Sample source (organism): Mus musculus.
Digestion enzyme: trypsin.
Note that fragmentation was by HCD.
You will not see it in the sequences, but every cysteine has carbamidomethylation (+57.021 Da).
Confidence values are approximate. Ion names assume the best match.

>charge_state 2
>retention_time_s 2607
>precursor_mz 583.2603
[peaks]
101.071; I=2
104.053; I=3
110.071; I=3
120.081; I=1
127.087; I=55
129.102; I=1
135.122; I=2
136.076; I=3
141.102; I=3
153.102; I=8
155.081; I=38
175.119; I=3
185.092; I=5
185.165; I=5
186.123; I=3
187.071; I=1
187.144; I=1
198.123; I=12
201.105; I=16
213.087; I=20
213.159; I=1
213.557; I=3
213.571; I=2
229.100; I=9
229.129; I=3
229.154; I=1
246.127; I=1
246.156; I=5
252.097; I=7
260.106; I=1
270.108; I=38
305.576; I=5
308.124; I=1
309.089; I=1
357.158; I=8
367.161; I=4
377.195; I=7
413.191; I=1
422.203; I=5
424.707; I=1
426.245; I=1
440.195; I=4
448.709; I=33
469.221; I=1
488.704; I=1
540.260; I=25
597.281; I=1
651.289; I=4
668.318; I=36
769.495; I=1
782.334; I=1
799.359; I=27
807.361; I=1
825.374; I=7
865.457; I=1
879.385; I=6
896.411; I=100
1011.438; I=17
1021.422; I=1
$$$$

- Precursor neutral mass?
  Subtract 1.00728 from the m/z and multiply the result by 2: 1164.506 Da.

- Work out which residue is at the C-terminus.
  A, alanine.

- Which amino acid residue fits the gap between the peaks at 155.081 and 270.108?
  For a gap of 115.027, the match is aspartate (D), with residue mass 115.027.

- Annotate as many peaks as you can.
  246.156 -> y2+ +RA, 377.195 -> y3+ +M, 540.260 -> y4+ +Y, 668.318 -> y5+ +Q, 799.359 -> y6+ +M, 896.411 -> y7+ +P, 448.709 -> y7++, 1011.438 -> y8+ +D, 155.081 -> b2+ +GP, 270.108 -> b3+ +D, 367.161 -> b4+ +P, 229.129 -> y2-NH3+, 651.289 -> y5-NH3+, 782.334 -> y6-NH3+, 879.385 -> y7-NH3+, 440.195 -> y7-NH3++, 252.097 -> b3-H2O+, 127.087 -> a2+, 185.092 -> PD-CO internal, 201.105 -> PM-CO internal, 213.087 -> PD internal, 229.100 -> PM internal, 260.106 -> MQ internal, 357.158 -> PMQ internal, 807.361 -> PMQYMR internal, 101.071 -> immonium Q, 104.053 -> immonium M, 136.076 -> immonium Y

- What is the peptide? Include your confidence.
  GPDPMQYMRA (almost certain, 99%)

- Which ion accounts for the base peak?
  m/z 896.411 is assigned as y7+, that is, the last 7 residues (PMQYMRA), charge 1+.